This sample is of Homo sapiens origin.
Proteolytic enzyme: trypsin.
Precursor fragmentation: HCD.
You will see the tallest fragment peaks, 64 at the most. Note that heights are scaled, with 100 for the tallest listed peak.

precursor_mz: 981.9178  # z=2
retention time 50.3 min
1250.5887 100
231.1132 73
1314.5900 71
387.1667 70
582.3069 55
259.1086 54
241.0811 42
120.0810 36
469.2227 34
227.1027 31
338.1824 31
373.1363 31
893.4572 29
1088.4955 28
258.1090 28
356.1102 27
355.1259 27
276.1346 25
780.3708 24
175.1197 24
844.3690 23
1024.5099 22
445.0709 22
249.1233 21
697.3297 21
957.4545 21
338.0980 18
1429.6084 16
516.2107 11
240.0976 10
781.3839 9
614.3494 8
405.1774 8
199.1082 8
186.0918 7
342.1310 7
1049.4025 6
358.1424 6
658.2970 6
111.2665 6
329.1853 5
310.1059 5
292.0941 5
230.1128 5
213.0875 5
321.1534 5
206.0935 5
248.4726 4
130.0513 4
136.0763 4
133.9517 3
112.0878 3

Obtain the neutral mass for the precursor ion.
1961.821 Da, where the mass equals 2 times (m/z − 1.00728).

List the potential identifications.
{"EFQEDPEMLM(ox)DLMYR": "almost certain, 98%"}

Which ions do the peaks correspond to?
y10-64 (1250.5887), y10 (1314.5900), b3-18 (387.1667), y4 (582.3069), b2-18 (259.1086), Imm-F (120.0810), y3 (469.2227), internal PE (227.1027), y2 (338.1824), internal QED (373.1363), y7-64 (893.4572), y8 (1088.4955), internal QE (258.1090), internal QED-18 (355.1259), internal FQ (276.1346), y6-64 (780.3708), y1 (175.1197), y6 (844.3690), a2 (249.1233), y5 (697.3297), y7 (957.4545), y11 (1429.6084), b4-18 (516.2107), internal QE-18 (240.0976), b3 (405.1774), internal PE-28 (199.1082), internal EDP (342.1310), internal PEM (358.1424), internal QE-28 (230.1128), internal DP (213.0875), y2-17 (321.1534), Imm-Y (136.0763), Imm-R-17 (112.0878)

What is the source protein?
Dedicator of cytokinesis protein 8 (DOCK8, Q8NF50), residues 1615 to 1629.

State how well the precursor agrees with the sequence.
Calc. m/z 981.9177, error +0.1 ppm.